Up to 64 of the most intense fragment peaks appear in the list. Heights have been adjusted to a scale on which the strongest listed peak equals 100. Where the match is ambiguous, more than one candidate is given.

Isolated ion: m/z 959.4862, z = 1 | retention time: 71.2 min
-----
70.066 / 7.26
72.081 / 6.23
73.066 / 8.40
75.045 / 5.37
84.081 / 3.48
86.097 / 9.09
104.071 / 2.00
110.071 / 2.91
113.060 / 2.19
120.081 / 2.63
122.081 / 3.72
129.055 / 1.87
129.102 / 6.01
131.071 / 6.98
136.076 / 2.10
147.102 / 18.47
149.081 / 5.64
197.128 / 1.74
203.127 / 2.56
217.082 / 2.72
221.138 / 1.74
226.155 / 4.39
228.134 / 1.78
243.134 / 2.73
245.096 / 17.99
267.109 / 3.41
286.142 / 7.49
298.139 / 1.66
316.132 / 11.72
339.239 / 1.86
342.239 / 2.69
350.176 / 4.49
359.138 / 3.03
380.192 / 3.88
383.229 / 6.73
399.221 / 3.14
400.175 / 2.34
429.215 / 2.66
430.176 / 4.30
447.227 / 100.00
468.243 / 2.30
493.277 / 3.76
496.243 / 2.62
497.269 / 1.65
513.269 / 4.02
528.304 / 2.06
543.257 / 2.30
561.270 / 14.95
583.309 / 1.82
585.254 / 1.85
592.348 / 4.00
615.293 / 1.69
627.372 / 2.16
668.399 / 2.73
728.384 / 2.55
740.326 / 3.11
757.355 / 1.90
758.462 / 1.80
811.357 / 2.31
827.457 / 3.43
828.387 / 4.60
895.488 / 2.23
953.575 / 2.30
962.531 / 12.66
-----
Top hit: ADVINPM[+15.9949]AL (prob. 99%)
Elemental formula: C41H70N10O14S
Calculated monoisotopic mass: 958.4794 Da
Species: Homo sapiens
Annotation:
70.066: immonium P
72.081: immonium V
86.097: immonium L/I
228.134: internal-IN
245.096: internal-PM[+15.9949]
286.142: b3
316.132: internal-PM[+15.9949]A
350.176: y3
359.138: internal-NPM[+15.9949]
383.229: y4-CH4SO
399.221: b4
429.215: y4-H2O
430.176: internal-NPM[+15.9949]A
447.227: y4
496.243: b5-NH3
497.269: y5-CH4SO
513.269: b5
561.270: y5
740.326: b7-NH3
757.355: b7
811.357: b8-NH3
828.387: b8
895.488: prec-CH4SO

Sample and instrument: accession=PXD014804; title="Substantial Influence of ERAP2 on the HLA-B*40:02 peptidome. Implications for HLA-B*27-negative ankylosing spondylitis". Origin (species): Homo sapiens. Sample conditions: strain: HMy2.C1R transfected with HLA-B*40:02; material: B lymphoblastoid cells; extract: HLA class I-bound peptides (W6/32 immunoaffinity, acid elution). The experiment did not involve protease digestion of the sample. Mass spectrometer Q Exactive, fragmentation HCD.